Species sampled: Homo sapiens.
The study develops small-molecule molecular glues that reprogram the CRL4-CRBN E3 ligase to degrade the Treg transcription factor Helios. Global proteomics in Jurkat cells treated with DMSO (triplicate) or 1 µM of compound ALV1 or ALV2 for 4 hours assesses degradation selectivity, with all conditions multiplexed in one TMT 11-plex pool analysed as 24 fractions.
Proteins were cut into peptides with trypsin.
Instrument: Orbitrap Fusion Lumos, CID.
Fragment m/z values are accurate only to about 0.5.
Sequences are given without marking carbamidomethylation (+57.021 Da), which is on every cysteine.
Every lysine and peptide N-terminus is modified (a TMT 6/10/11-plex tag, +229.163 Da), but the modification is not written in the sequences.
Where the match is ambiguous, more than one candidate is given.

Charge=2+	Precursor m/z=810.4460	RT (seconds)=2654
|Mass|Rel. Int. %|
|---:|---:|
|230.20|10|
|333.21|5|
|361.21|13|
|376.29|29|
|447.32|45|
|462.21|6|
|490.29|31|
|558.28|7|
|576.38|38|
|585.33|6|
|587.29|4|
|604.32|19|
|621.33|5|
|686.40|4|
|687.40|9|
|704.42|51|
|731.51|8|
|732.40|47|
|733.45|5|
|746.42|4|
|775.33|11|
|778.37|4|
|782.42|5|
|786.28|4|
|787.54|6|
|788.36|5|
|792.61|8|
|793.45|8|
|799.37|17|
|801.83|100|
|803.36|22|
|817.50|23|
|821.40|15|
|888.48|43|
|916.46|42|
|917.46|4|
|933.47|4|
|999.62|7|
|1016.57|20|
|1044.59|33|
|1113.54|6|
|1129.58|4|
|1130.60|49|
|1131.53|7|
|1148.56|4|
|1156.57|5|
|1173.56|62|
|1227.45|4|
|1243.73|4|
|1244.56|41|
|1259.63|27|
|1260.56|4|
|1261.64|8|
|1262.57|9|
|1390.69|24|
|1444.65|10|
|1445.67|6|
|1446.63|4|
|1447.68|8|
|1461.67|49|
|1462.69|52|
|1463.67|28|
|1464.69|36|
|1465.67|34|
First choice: MENQALQEAK
Confidence: near certain, 99%
Other candidates: none in contention
Chemical formula: C63[13C]8H120N16[15N]2O22S
Calculated monoisotopic mass: 1618.8754 Da
Precursor mass error: +1.2 ppm
Bonds covered: 9 of 9
Protein: Brefeldin A-inhibited guanine nucleotide-exchange protein 1 (ARFGEF1, Q9Y6D6)
Position in protein: 209-218
Protein's organism: Homo sapiens
Measured neutral mass: 1618.877 Da
Residues whose order the peaks leave open: none
Peak labels: 333.21 (a1); 361.21 (b1); 376.29 (y1); 447.32 (y2); 462.21 (a2); 490.29 (b2); 558.28 (y3-H2O); 576.38 (y3); 587.29 (b3-NH3); 604.32 (b3); 621.33 (y9-H2O^2+); 686.40 (y4-H2O); 687.40 (y4-NH3); 704.42 (y4); 732.40 (b4); 733.45 (b4 13C); 775.33 (a5); 786.28 (b5-NH3); 801.83 (precursor-H2O^2+); 803.36 (b5); 817.50 (y5); 888.48 (y6); 916.46 (b6); 917.46 (b6 13C); 999.62 (y7-NH3); 1016.57 (y7); 1044.59 (b7); 1113.54 (y8-NH3); 1130.60 (y8); 1131.53 (y8 13C); 1156.57 (b8-NH3); 1173.56 (b8); 1244.56 (b9); 1259.63 (y9); 1260.56 (y9 13C)